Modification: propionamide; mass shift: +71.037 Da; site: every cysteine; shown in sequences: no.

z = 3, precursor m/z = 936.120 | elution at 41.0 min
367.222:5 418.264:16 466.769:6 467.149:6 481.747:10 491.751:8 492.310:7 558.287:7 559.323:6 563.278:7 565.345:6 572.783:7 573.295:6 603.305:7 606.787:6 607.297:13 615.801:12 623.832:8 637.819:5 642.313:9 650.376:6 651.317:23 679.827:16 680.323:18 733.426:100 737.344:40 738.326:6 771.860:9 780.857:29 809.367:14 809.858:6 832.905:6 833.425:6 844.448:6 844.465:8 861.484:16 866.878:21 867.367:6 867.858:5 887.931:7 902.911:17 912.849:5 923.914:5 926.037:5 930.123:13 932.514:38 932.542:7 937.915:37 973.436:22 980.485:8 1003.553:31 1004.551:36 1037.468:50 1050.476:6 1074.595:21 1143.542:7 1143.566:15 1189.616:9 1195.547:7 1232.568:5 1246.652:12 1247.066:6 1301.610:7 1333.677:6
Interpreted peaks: 418.264 y4 | 565.345 y5 +F | 733.426 y7 +PA | 367.222 y7^2 | 861.484 y8 +Q | 932.514 y9 +A | 466.769 y9^2 | 1003.553 y10 +A | 1074.595 y11 +A | 1189.616 y12 +D | 1246.652 y13 +G | 623.832 y13^2 | 1333.677 y14 +S | 1050.476 y22^2 | 492.310 b4 | 650.376 b6 +AS | 980.485 b10 | 1143.542 b11 +Y | 615.801 b12^2 +S | 1301.610 b13 +A | 651.317 b13^2 | 679.827 b14^2 +G | 737.344 b15^2 +D | 780.857 b16^2 +S | 809.367 b17^2 +G | 866.878 b18^2 +D | 937.915 b20^2 +AA | 973.436 b21^2 +A | 1037.468 b22^2 +Q | 844.465 y8-NH3 | 481.747 b10-H2O^2 | 563.278 b11-H2O^2 | 606.787 b12-H2O^2 | 642.313 b13-H2O^2 | 771.860 b16-H2O^2 | 930.123 precursor-H2O^3 | 680.323 b14^2 iso1 | 1004.551 y10 iso1
Assignment: RVVHASGDASYSAGDSGDAAAQPAFTGIK (confident, 99%)
Modified residues: none
Bonds covered: 18 of 28
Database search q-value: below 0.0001
Neutral mass: 2805.338 Da
Residues the ladder does not order: R1-H4, A5-S6, D8-S10, P23-A24, T26-K29

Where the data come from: Biological source: Homo sapiens. Sample details: material: cerebral cortex; clinical group: Alzheimer disease; extract: sarkosyl-insoluble fraction. Digestion of the proteins employed trypsin. Acquisition was done on timsTOF Pro.